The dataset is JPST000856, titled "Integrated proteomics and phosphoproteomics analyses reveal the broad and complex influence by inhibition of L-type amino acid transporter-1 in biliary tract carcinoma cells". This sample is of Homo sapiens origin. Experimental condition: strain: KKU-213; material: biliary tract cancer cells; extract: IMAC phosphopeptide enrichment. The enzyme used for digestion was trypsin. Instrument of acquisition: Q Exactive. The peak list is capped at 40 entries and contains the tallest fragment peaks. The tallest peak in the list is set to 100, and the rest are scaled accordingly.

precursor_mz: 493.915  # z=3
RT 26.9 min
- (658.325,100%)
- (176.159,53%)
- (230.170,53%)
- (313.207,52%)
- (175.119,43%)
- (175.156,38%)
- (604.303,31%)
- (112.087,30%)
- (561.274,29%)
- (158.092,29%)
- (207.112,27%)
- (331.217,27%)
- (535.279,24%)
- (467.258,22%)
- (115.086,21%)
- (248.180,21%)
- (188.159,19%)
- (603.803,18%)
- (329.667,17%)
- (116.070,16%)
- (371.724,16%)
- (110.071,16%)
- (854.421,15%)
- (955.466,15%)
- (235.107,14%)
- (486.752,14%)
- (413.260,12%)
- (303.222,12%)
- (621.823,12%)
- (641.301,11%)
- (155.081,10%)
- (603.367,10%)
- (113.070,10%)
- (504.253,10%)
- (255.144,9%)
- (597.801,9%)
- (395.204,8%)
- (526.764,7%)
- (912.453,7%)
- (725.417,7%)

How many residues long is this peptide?
Peptide length = 13 residues.

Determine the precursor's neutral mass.
1478.723 Da [(m/z − 1.00728) × 3].

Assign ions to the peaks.
175.119	y1
504.253	y6
561.274	y7
658.325	y8
329.667	y8^2
486.752	y11^2
535.279	y12^2
158.092	y1-NH3
641.301	y8-NH3
854.421	y10-NH3
955.466	y11-NH3
526.764	y12-NH3^2
112.087	immonium R-NH3
230.170	tag ion

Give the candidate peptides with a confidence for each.
1. (tmt)-T(ph)PTGRPGGGGGTR: 0.98

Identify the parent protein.
Serum response factor (SRF, P11831), residues 25 to 37.